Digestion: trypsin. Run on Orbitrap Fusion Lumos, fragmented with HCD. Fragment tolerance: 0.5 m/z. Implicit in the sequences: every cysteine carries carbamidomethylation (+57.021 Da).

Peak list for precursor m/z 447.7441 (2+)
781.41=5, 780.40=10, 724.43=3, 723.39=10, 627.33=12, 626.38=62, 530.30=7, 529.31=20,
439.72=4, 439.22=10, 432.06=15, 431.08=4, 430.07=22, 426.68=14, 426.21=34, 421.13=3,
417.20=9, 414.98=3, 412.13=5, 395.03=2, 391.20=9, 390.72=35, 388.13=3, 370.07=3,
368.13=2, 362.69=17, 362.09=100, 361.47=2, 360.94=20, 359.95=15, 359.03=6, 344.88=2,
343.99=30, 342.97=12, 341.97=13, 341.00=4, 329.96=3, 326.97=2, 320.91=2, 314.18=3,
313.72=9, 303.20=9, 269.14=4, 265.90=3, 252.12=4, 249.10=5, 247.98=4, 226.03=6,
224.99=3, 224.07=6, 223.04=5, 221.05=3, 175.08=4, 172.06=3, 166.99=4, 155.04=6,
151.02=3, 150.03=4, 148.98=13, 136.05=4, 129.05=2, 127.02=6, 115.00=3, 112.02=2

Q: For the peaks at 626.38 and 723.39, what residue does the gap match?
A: The distance between the peaks is 97.01, which fits the residue mass of proline (P), 97.05.

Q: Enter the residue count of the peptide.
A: Residue count: 8.

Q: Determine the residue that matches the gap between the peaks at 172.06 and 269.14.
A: The spacing comes out at 97.08. That corresponds to proline (P), residue mass 97.05.

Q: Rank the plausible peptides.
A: (carb)-AGPPPEKR
Confidence: 85%

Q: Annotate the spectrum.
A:
* 362.09 = y6^2+
* 626.38 = y5
* 390.72 = y7^2+
* 360.94 = b7^2+
* 529.31 = y4
* 627.33 = y5 isotope
* 723.39 = y6
* 780.40 = y7
* 313.72 = y5^2+
* 303.20 = y2
* 530.30 = y4 isotope
* 781.41 = y7 isotope
* 175.08 = y1
* 269.14 = b3
* 172.06 = b2
* 115.00 = b1
* 724.43 = y6 isotope

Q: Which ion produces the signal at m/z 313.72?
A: m/z: 313.72 | Ion: y5^2+ | Description: the last 5 residues (PPEKR), charge 2+